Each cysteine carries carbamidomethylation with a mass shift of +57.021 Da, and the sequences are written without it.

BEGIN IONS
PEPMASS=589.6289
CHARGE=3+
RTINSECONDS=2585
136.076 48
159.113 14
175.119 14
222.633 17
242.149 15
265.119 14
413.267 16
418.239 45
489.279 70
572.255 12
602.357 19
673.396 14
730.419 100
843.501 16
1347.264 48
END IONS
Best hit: NGSDYSATQIGALAGVSR (confidence 90%)
Molecular formula: C73H119N23O28
Error: +3.0 ppm
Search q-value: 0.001
What each peak is:
- imm(Y), 136.076
- y1, 175.119
- int. QI, 242.149
- y4, 418.239
- y5, 489.279
- y6, 602.357
- y7, 673.396
- y8, 730.419
- y9, 843.501

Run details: enzyme=trypsin. The technique used to fragment the peptides was HCD.